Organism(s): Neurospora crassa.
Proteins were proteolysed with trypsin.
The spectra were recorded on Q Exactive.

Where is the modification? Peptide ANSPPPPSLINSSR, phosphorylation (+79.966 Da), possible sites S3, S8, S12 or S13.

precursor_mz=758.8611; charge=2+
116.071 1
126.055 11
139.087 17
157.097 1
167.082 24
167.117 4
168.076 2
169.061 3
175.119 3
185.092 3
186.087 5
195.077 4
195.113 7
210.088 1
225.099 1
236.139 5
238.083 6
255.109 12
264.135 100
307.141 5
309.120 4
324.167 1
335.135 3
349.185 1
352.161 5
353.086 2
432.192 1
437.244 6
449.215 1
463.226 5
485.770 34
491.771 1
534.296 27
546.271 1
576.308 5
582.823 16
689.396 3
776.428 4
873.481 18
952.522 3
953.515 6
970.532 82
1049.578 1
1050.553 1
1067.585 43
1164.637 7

Ion evidence (y_9^2 at 485.770, y_9 at 970.532 and y_10 at 1067.585) fits S3, not S8. Ion evidence (y_9^2 at 485.770, y_9 at 970.532 and y_10 at 1067.585) fits S3, not S12. ion(s): y_9^2 at 485.770, y_9 at 970.532 and y_10 at 1067.585 | fits: S3 | does not fit: S13. Localized to S3: ANS[Phospho]PPPPSLINSSR.

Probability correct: 0.99
Explained peaks:
m/z 157.097: internal PS-28
m/z 167.082: internal PS-18
m/z 167.117: internal PP-28
m/z 168.076: b_2-18
m/z 169.061: b_2-17
m/z 175.119: y_1
m/z 185.092: internal PS
m/z 186.087: b_2
m/z 195.113: internal PP
m/z 255.109: b_3-98
m/z 349.185: y_3
m/z 352.161: b_4-98
m/z 353.086: b_3
m/z 437.244: y_8^2
m/z 449.215: b_5-98
m/z 463.226: y_4
m/z 485.770: y_9^2
m/z 534.296: y_10^2
m/z 546.271: b_6-98
m/z 576.308: y_5
m/z 582.823: y_11^2
m/z 689.396: y_6
m/z 776.428: y_7
m/z 873.481: y_8
m/z 952.522: y_9-18
m/z 970.532: y_9
m/z 1049.578: y_10-18
m/z 1050.553: y_10-17
m/z 1067.585: y_10
m/z 1164.637: y_11